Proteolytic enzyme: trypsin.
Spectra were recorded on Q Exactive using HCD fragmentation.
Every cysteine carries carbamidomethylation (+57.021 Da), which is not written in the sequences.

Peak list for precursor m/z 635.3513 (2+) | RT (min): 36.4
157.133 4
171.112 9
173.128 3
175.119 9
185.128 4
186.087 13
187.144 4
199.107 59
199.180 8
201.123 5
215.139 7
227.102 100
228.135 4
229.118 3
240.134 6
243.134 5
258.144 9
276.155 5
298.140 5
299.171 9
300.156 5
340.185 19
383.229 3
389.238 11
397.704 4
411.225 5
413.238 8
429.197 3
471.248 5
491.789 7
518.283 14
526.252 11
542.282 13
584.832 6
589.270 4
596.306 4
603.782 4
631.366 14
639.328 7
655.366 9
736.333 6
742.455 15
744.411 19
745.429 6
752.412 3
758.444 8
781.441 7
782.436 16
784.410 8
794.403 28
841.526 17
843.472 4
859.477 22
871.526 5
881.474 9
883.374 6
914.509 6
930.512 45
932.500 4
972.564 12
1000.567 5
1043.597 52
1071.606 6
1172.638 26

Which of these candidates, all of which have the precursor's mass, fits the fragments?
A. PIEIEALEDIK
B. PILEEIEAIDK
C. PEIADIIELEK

Candidate C: PEIADIIELEK.

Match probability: 0.99
Fragment assignments: y2 = 276.155; y3 = 389.238; y4 = 518.283; y5 = 631.366; y7 = 859.477; y8 = 930.512; y9 = 1043.597; y10 = 1172.638; b2 = 227.102; b3 = 340.185; b4 = 411.225; b5 = 526.252; b6 = 639.328; b7 = 752.412; b8 = 881.474; y2-H2O = 258.144; a2 = 199.107; a4 = 383.229; internal IA-CO = 157.133; internal IA = 185.128; internal DI-CO = 201.123; internal EI-CO = 215.139; internal DI = 229.118; internal EI = 243.134; internal IAD = 300.156; internal IADI = 413.238; internal EIAD = 429.197; internal DIIE = 471.248